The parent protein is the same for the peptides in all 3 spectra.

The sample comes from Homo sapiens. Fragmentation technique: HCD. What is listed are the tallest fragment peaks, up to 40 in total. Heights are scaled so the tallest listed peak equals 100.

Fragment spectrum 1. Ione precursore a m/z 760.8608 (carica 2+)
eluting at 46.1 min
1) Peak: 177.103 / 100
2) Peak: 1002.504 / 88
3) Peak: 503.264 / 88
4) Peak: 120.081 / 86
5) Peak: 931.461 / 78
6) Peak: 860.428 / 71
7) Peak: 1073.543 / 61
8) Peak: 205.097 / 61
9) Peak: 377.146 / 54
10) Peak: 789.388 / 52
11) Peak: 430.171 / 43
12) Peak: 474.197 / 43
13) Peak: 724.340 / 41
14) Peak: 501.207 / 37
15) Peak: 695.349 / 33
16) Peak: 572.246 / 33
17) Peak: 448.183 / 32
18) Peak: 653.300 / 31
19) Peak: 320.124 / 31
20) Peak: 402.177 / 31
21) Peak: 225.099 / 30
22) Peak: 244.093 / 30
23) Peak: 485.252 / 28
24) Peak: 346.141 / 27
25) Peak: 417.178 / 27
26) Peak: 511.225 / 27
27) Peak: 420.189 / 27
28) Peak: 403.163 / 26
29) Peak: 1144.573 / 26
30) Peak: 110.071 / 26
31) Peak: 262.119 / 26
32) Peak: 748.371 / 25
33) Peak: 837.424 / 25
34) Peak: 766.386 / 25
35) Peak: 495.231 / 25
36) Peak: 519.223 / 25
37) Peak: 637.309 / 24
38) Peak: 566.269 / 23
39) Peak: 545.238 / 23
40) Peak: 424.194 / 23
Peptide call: GFGDAAAAASAQHSLF (prob. 99%)
Explained peaks:
- 110.071: immonium H
- 120.081: immonium F
- 177.103: a2
- 205.097: b2
- 225.099: internal-HS
- 244.093: internal-GDA
- 262.119: b3
- 320.124: internal-FGD
- 377.146: b4
- 420.189: a5
- 424.194: internal-SAQH
- 430.171: b5-H2O
- 448.183: b5
- 485.252: y4-H2O
- 501.207: b6-H2O
- 503.264: y4
- 519.223: b6
- 572.246: b7-H2O
- 789.388: y7
- 860.428: y8
- 931.461: y9
- 1002.504: y10
- 1073.543: y11
- 1144.573: y12

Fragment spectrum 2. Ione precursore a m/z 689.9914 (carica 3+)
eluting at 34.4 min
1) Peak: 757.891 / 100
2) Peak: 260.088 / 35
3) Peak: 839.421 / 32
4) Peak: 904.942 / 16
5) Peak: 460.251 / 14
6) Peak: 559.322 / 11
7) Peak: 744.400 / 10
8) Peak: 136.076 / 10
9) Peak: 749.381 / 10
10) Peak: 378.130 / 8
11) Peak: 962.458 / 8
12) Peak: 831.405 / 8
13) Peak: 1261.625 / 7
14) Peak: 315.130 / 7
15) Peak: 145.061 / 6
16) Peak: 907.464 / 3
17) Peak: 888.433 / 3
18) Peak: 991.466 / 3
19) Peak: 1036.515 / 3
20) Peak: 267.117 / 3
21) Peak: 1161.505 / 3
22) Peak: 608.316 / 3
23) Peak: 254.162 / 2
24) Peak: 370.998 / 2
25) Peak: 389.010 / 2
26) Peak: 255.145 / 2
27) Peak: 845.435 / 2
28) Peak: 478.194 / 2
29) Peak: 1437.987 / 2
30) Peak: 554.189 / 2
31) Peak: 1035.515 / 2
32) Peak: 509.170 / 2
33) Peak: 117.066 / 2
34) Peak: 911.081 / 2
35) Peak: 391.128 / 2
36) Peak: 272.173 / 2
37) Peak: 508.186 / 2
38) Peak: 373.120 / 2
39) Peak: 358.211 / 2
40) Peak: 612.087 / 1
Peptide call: SGDMYPRPEQYGQVTSPR (prob. 99%)
Explained peaks:
- 117.066: a2
- 136.076: immonium Y
- 145.061: b2
- 254.162: y2-H2O
- 255.145: y2-NH3
- 260.088: b3
- 272.173: y2
- 373.120: b4-H2O
- 391.128: b4
- 460.251: y4
- 478.194: internal-EQYG
- 554.189: b5
- 559.322: y5
- 608.316: internal-PRPEQ
- 744.400: y7
- 749.381: y13-NH3++
- 757.891: y13++
- 839.421: y14++
- 904.942: y15++
- 907.464: y8
- 962.458: y16++
- 1035.515: y9
- 1036.515: y9 iso1
- 1161.505: b10
- 1261.625: y11

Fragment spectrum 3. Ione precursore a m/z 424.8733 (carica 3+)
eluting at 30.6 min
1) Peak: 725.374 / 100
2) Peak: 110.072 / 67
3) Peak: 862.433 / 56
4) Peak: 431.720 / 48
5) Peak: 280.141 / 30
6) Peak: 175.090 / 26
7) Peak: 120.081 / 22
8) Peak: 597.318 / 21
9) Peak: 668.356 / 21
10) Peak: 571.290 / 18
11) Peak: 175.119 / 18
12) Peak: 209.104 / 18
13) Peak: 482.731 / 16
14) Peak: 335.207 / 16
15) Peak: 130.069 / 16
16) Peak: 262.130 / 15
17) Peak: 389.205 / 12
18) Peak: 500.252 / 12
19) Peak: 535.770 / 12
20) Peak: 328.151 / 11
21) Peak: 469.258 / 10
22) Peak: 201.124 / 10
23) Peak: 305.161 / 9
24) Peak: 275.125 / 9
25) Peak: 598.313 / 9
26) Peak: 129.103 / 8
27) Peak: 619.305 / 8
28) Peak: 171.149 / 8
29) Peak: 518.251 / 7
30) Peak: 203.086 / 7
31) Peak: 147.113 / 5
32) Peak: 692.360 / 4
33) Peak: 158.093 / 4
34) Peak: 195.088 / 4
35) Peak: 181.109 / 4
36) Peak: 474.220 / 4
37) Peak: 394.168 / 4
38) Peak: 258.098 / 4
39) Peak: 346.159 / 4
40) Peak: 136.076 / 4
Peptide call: MAAHHGAGAFFR (prob. 99%)
Explained peaks:
- 110.072: immonium H
- 120.081: immonium F
- 158.093: y1-NH3
- 175.090: a2
- 175.119: y1
- 181.109: internal-AH-CO
- 195.088: internal-HG
- 203.086: b2
- 209.104: internal-AH
- 275.125: internal-HH
- 280.141: internal-AAH
- 305.161: y2-NH3
- 431.720: y8++
- 469.258: y3
- 500.252: y9++
- 535.770: y10++
- 571.290: y11++
- 597.318: y5
- 668.356: y6
- 725.374: y7
- 862.433: y8

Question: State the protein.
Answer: Zinc finger protein ZIC 1 (ZIC1, Q15915).

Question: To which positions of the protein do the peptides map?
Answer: GFGDAAAAASAQHSLF (106-121), SGDMYPRPEQYGQVTSPR (168-185), MAAHHGAGAFFR (204-215).

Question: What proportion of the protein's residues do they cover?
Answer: Residue count: 46 covered of 447 total (10%).